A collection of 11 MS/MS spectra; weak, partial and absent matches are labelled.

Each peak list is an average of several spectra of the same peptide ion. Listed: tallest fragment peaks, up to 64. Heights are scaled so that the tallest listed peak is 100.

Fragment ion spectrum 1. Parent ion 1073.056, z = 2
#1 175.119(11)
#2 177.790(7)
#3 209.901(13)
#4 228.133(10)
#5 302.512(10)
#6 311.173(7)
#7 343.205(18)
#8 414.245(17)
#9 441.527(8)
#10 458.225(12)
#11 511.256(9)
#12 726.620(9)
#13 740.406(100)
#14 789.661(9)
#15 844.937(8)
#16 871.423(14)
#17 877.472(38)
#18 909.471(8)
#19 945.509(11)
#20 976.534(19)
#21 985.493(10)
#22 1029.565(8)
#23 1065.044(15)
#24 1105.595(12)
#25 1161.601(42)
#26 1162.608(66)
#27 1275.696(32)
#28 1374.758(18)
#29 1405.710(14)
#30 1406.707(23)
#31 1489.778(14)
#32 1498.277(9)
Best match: LSQEAQDVIGQVHPQTAPAR
Estimated confidence: strong, 90%
Monoisotopic mass: 2144.0974 Da; Intensity explained: 56%; Cleavages seen: 9 of 19; Residues the ladder does not order: L1-E4, A5-V8, G10-Q11, P14-T16, P18-A19
Annotated peaks:
- 175.119: y1
- 228.133: int(QV)
- 311.173: b3-H2O
- 343.205: y3
- 414.245: y4
- 458.225: b4
- 511.256: b5-H2O
- 740.406: y7
- 871.423: b8
- 877.472: y8
- 976.534: y9
- 1161.601: y11
- 1405.710: b13
- 1406.707: b13 13C

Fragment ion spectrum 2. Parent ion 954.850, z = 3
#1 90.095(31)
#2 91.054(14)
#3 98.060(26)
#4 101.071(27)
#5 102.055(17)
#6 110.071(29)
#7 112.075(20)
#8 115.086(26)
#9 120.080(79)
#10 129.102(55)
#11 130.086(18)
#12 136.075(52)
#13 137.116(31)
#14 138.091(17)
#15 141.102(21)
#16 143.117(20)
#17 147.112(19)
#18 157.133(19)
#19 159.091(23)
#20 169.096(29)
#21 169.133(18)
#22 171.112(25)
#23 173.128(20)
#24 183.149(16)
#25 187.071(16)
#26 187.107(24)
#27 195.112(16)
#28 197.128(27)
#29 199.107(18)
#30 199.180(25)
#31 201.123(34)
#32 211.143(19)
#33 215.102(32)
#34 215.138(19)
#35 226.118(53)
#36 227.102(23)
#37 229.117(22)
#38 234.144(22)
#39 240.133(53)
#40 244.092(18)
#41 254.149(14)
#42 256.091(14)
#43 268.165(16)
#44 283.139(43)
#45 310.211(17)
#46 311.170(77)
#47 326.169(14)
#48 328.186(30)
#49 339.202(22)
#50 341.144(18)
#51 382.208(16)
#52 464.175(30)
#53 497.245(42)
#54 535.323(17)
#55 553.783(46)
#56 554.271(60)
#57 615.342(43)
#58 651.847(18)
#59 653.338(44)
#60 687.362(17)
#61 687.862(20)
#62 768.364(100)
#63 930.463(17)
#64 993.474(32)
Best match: AGAA(me3)WGVDPQLITAIIAIESGGNPNAVSK
Estimated confidence: weak, 60%
Runners-up: another sequence or form (weak, 40%)
Annotated peaks:
- 101.071: a2
- 102.055: E immonium
- 129.102: y1-H2O
- 130.086: y1-NH3
- 147.112: y1
- 159.091: W immonium
- 234.144: y2
- 615.342: y6
- 930.463: y10

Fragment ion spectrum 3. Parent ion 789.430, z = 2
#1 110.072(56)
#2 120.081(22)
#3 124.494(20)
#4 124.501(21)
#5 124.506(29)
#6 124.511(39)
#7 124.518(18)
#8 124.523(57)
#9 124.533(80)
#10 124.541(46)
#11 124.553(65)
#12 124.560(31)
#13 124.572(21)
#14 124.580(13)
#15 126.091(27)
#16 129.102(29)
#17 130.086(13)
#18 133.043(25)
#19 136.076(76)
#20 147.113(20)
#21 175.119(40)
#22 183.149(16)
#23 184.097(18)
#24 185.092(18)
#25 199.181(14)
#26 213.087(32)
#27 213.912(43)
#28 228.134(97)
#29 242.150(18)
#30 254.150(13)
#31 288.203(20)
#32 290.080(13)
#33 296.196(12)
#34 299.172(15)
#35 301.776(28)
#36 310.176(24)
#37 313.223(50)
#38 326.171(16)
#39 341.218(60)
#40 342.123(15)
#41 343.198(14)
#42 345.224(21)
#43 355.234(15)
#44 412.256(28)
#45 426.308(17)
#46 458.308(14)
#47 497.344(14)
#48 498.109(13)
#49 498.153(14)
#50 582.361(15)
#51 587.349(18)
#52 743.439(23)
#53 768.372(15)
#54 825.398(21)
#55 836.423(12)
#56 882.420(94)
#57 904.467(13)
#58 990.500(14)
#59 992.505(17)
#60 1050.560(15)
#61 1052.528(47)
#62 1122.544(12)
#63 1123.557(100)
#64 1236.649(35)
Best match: GGLILAK(carb)GGSEELYK
Estimated confidence: very strong, 99%
Monoisotopic mass: 1576.8461 Da; Intensity explained: 27%; Cleavages seen: 7 of 14; Residues the ladder does not order: G1-L3, L5-K7, S10-L13
Annotated peaks:
- 129.102: y1-H2O
- 130.086: y1-NH3
- 136.076: Y immonium
- 147.113: y1
- 228.134: b3
- 310.176: y2
- 313.223: a4
- 341.218: b4
- 768.372: y6
- 825.398: y7
- 882.420: y8

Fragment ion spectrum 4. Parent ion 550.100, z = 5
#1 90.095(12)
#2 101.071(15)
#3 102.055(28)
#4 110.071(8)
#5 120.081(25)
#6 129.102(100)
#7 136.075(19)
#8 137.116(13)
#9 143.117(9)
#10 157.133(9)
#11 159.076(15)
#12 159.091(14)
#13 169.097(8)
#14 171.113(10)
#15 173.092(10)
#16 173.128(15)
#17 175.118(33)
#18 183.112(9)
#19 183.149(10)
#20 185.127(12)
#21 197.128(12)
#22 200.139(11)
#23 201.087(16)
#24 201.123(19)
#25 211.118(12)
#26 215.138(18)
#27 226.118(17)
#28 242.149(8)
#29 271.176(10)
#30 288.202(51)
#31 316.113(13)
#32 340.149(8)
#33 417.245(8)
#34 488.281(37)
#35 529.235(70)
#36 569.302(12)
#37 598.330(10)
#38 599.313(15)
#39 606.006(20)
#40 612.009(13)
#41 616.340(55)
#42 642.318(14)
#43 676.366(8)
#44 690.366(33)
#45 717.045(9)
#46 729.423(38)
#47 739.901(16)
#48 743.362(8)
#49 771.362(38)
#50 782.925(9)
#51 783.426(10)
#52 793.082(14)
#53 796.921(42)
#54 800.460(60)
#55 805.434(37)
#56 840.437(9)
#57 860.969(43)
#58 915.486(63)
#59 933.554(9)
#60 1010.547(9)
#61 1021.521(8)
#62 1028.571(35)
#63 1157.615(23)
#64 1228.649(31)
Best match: LEVNKLGEELDAAK(+8)AELDALQAEIR
Estimated confidence: strong, 90%
Monoisotopic mass: 2745.4640 Da; Intensity explained: 40%; Cleavages seen: 11 of 24; Residues the ladder does not order: L1-K14
Annotated peaks:
- 101.071: Q immonium
- 102.055: E immonium
- 175.118: y1
- 215.138: a2
- 271.176: y2-NH3
- 288.202: y2
- 316.113: int(GEE)
- 417.245: y3
- 488.281: y4
- 598.330: y5-H2O
- 599.313: y5-NH3
- 616.340: y5
- 729.423: y6
- 783.426: y7-NH3
- 800.460: y7
- 915.486: y8
- 1028.571: y9
- 1157.615: y10
- 1228.649: y11

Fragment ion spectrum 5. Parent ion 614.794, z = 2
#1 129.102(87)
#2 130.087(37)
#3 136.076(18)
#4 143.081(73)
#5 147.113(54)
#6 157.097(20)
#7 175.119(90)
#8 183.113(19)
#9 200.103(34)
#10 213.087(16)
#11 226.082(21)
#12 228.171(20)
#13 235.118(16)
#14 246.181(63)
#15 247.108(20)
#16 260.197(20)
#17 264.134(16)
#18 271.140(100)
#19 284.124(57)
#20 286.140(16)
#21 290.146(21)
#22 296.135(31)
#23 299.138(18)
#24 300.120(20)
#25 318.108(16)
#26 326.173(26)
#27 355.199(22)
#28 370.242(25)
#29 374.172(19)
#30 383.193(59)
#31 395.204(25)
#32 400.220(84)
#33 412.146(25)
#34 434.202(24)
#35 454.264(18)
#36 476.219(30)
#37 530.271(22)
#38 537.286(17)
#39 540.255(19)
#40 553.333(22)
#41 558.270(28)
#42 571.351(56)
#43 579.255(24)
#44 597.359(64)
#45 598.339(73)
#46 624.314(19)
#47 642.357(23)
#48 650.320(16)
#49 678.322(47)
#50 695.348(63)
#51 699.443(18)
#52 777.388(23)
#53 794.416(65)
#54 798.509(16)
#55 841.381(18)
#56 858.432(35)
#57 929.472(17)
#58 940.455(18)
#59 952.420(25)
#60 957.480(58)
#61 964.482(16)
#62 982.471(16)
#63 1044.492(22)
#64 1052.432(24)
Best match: SPDASEGEIAPR
Estimated confidence: strong, 90%
Monoisotopic mass: 1227.5731 Da; Intensity explained: 11%; Cleavages seen: 5 of 11; Residues the ladder does not order: S1-P2, S5-E6, G7-P11
Annotated peaks:
- 157.097: a2
- 175.119: y1
- 300.120: b3
- 642.357: y6
- 858.432: y8
- 929.472: y9
- 1044.492: y10

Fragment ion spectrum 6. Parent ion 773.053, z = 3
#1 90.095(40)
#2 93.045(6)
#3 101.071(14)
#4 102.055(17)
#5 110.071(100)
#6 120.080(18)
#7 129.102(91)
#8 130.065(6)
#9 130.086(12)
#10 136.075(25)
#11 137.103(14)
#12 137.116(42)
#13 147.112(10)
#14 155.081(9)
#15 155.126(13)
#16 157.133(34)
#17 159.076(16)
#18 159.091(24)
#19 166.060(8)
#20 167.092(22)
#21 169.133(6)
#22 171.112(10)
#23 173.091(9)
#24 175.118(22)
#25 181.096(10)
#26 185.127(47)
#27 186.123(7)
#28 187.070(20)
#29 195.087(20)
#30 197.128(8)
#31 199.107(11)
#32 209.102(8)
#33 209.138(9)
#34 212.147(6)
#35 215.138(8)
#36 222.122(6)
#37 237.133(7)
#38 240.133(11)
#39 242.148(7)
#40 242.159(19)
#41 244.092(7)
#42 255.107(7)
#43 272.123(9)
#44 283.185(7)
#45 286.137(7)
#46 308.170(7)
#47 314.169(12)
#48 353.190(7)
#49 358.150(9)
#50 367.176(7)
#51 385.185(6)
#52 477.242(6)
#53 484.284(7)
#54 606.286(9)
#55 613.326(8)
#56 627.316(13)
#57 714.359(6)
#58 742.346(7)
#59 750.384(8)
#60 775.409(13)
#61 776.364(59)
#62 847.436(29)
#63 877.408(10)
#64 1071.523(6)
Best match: LAEAYGHVGIQ(deam)ISHPHELESK(deam)
Estimated confidence: strong, 90%
Monoisotopic mass: 2316.1386 Da; Intensity explained: 32%; Cleavages seen: 6 of 20; Residues the ladder does not order: L1-A2, A4-H7, V8-I12, S13-H16, L18-K21
Annotated peaks:
- 102.055: E immonium
- 110.071: H immonium
- 130.086: y1-H2O
- 136.075: Y immonium
- 157.133: a2
- 185.127: b2
- 272.123: int(AEA)
- 314.169: b3
- 358.150: int(YGH)
- 477.242: y4
- 606.286: y5
- 627.316: b12^2
- 742.346: b7
- 847.436: b16-H2O^2

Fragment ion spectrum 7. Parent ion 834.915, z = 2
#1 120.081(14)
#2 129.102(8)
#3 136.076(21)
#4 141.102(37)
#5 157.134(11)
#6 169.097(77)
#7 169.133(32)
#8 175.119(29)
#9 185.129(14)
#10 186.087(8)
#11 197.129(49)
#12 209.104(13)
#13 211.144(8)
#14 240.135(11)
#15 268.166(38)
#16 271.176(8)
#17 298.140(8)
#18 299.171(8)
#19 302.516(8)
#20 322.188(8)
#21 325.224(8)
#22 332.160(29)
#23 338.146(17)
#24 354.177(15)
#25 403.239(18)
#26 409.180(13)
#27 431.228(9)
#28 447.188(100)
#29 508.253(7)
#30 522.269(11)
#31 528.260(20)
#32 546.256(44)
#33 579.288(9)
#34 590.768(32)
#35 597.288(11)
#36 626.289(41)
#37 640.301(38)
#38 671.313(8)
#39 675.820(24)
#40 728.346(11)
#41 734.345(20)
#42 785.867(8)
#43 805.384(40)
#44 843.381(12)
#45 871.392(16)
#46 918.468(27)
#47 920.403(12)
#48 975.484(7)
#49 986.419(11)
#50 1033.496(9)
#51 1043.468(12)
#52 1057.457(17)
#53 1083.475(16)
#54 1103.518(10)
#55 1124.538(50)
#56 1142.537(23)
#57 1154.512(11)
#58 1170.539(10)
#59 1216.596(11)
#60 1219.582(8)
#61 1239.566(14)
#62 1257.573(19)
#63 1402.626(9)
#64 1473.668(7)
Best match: LAGGLSLADAEAFYDR
Estimated confidence: very strong, 99%
Monoisotopic mass: 1667.8155 Da; Intensity explained: 18%; Cleavages seen: 9 of 15; Residues the ladder does not order: L1-A2, A10-E11, A12-D15
Annotated peaks:
- 120.081: F immonium
- 136.076: Y immonium
- 157.134: a2
- 175.119: y1
- 185.129: b2
- 271.176: a4
- 299.171: b4
- 671.313: y5
- 734.345: y14-NH3^2
- 871.392: y7
- 986.419: y8
- 1057.457: y9
- 1170.539: y10
- 1239.566: y11-H2O
- 1257.573: y11

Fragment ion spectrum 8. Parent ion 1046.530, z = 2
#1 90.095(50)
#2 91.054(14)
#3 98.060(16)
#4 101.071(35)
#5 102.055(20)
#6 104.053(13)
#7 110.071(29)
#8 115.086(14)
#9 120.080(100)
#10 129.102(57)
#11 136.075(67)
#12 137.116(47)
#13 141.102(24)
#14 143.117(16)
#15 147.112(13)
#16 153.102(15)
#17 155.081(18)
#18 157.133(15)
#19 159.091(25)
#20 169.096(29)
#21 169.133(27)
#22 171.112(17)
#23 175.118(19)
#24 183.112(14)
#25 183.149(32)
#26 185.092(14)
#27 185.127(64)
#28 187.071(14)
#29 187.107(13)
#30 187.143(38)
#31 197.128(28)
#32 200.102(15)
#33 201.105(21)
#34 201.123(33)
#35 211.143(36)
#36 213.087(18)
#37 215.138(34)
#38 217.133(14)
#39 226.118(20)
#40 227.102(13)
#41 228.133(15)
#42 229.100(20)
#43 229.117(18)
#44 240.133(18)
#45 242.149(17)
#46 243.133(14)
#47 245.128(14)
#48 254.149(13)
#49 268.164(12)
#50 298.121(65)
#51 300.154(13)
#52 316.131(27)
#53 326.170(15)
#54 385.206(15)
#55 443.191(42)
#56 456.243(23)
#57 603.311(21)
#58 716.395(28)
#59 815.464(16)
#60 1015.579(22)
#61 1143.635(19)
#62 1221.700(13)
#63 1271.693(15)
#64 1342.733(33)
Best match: QYAPMSVAQQSLVLFAAER(-nh3)
Estimated confidence: weak, 60%
Runners-up: HEHYGIPHGFSSRVALER (very weak, 15%); another sequence or form (very weak, 25%)
More than one sequence is compatible with the scan.
Annotated peaks under the best match:
- 101.071: a1
- 102.055: E immonium
- 104.053: M immonium
- 120.080: F immonium
- 136.075: Y immonium
- 443.191: b4-NH3

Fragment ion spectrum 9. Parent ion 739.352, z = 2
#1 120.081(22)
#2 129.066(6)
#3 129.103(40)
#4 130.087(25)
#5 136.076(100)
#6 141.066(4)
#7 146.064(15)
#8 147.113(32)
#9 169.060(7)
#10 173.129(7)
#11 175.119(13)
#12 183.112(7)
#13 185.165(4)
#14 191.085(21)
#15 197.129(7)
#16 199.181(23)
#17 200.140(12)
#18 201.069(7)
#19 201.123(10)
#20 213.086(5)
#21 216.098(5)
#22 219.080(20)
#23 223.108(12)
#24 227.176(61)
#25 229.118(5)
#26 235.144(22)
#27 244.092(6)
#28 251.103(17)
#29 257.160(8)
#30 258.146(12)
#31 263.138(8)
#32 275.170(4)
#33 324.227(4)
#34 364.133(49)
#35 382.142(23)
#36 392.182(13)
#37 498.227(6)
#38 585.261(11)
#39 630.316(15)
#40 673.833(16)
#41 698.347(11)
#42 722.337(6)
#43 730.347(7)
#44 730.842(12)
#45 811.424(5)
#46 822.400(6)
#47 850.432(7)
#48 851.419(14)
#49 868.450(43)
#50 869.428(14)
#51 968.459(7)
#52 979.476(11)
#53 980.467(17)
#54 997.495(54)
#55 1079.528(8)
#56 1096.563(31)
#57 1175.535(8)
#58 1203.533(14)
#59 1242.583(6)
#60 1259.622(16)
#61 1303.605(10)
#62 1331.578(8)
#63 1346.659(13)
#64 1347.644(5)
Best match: MSYVEGLLSSNQK with a sodium ion in place of a proton (+21.982 Da); the site is not settled
Estimated confidence: very strong, 99%
Annotated peaks:
- 136.076: Y immonium
- 173.129: int(LS-CO)
- 183.112: int(LS-H2O)
- 191.085: a2
- 199.181: int(LL-CO)
- 201.069: b2-H2O
- 201.123: int(LS)
- 219.080: b2
- 223.108: int(SY-CO)
- 227.176: int(LL)
- 229.118: int(VE)
- 235.144: int(YV-CO)
- 251.103: int(SY)
- 263.138: int(YV)
- 364.133: b3-H2O
- 382.142: b3
- 392.182: int(YVE)
- 498.227: y4
- 585.261: y5
- 630.316: y11^2
- 673.833: y12^2
- 698.347: y6
- 730.347: precursor-H2O^2
- 730.842: precursor-NH3^2
- 811.424: y7
- 850.432: y8-H2O
- 851.419: y8-NH3
- 868.450: y8
- 979.476: y9-H2O
- 980.467: b9
- 997.495: y9
- 1079.528: y10-NH3
- 1096.563: y10
- 1259.622: y11
- 1346.659: y12
- 1347.644: y12 13C

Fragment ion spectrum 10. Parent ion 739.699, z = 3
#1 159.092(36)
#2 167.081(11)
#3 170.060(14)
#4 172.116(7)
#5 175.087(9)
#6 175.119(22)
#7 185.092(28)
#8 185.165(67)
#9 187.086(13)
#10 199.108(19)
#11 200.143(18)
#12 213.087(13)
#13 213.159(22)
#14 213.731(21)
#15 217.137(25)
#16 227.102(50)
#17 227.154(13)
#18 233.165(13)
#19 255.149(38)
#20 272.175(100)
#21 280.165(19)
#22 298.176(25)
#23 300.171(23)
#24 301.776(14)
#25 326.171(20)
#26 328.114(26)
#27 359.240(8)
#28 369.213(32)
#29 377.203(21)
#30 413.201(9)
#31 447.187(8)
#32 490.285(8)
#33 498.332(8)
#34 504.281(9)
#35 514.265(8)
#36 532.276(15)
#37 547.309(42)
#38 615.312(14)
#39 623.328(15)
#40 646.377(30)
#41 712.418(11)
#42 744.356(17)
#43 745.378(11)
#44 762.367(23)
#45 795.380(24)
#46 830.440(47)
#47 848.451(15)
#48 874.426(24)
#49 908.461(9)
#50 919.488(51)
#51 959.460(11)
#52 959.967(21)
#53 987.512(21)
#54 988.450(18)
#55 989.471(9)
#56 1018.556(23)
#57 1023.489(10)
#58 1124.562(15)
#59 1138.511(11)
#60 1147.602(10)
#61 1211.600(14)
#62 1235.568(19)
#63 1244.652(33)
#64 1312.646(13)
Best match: WIFLDETTSHLEEQEAIR
Estimated confidence: very strong, 99%
Monoisotopic mass: 2216.0750 Da; Intensity explained: 24%; Cleavages seen: 9 of 17; Residues the ladder does not order: W1-I2, F3-T7, E13-E15, A16-I17
Annotated peaks:
- 159.092: W immonium
- 175.119: y1
- 272.175: a2
- 300.171: b2
- 359.240: y3
- 745.378: y6
- 874.426: y7
- 959.460: y16^2
- 959.967: y16^2 13C
- 987.512: y8
- 1124.562: y9
- 1211.600: y10
- 1312.646: y11

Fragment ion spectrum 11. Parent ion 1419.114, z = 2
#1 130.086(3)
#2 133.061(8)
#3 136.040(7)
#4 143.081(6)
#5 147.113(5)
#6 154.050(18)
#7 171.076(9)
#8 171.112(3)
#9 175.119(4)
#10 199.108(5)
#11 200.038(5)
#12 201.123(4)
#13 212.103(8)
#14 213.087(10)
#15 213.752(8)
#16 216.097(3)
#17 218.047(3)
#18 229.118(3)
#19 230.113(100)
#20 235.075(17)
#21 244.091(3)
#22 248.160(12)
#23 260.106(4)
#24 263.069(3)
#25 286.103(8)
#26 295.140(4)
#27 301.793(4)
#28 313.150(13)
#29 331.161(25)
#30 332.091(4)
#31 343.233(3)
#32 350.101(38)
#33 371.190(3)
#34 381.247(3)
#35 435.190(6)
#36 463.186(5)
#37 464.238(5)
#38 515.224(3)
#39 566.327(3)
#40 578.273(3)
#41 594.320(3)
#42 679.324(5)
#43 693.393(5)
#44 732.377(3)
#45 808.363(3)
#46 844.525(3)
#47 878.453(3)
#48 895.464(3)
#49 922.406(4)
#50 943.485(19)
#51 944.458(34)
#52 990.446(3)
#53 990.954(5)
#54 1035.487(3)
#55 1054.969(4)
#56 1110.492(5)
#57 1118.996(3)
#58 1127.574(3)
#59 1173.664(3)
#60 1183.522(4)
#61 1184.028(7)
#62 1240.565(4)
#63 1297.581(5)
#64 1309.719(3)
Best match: SM(ox)DLEQEC(cam)EHLREELNETNSETK
Estimated confidence: very strong, 99%
Monoisotopic mass: 2836.2127 Da; Intensity explained: 26%; Cleavages seen: 11 of 22; Residues the ladder does not order: S1-M2, E5-E14, S20-E21
Annotated peaks:
- 130.086: y1-NH3
- 147.113: y1
- 171.076: b2-CH4SO
- 235.075: b2
- 248.160: y2
- 286.103: b3-CH4SO
- 332.091: b3-H2O
- 350.101: b3
- 371.190: int(LEQ)
- 435.190: a4
- 463.186: b4
- 464.238: y4
- 578.273: y5
- 679.324: y6
- 808.363: y7
- 922.406: y8
- 1035.487: y9

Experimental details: The sample material stems from Escherichia coli. The peptide ions were fragmented by HCD.